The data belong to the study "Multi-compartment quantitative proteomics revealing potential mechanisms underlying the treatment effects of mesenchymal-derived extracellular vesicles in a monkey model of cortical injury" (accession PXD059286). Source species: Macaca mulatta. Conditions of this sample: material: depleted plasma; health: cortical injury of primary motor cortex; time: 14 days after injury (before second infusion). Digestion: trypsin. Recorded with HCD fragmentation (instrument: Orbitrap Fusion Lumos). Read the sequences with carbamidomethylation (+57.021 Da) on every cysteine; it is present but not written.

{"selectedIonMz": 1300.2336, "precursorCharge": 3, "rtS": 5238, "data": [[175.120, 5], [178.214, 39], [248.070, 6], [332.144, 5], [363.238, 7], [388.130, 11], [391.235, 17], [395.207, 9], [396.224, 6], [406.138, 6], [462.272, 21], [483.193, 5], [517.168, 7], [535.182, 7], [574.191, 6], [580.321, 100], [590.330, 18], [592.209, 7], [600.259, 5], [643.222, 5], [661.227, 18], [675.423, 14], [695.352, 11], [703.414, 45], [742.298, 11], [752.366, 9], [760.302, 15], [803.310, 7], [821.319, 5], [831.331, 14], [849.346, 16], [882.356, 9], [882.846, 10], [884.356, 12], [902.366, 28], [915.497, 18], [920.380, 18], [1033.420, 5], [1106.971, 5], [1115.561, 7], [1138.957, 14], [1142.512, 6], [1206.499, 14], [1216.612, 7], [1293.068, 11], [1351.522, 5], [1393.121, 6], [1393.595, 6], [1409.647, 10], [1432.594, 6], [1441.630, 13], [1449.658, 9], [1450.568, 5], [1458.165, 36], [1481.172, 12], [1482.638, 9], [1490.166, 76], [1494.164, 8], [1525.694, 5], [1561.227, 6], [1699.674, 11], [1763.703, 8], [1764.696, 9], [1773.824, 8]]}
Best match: CSGTEGSVAAPPPVAQLPDAETPSEEDCM(ox)FGN(deam)GKGYR
Est. probability: 0.99
Modifications: oxidation on M29 and deamidation on N32
Molecular formula: C162H248N44O62S3
Theoretical neutral mass: 3897.6768 Da
Mass error: +0.6 ppm
Intensity explained: 67%
Bond coverage: 18 of 36
Species: Macaca mulatta
Neutral mass: 3897.679 Da
Order taken from the database: C1-S2, G3-T4, S7-V8, P13-L17, P18-T22, P23-E25, E26-D27, C28-F30, G33-K34, G35-Y36
Interpreted peaks:
m/z 175.120: y1
m/z 248.070: b2
m/z 388.130: b4-H2O
m/z 391.235: internal PPPV
m/z 395.207: y3
m/z 396.224: internal PVAQ
m/z 406.138: b4
m/z 462.272: internal PPPVA
m/z 517.168: b5-H2O
m/z 535.182: b5
m/z 574.191: b6-H2O
m/z 580.321: y5
m/z 590.330: internal PPPVAQ
m/z 592.209: b6
m/z 661.227: b7-H2O
m/z 695.352: y6
m/z 752.366: y7
m/z 760.302: b8-H2O
m/z 831.331: b9-H2O
m/z 849.346: b9
m/z 882.356: y15 2+
m/z 902.366: b10-H2O
m/z 920.380: b10
m/z 1138.957: y20 2+
m/z 1142.512: y10-CH4SO
m/z 1206.499: y10
m/z 1393.121: y25 2+
m/z 1409.647: y26-CH4SO 2+
m/z 1441.630: y26 2+
m/z 1450.568: y12
m/z 1458.165: y27-CH4SO 2+
m/z 1481.172: y27-H2O 2+
m/z 1490.166: y27 2+
m/z 1525.694: y28 2+
m/z 1561.227: y29 2+
m/z 1763.703: y15
m/z 1764.696: y15 M+1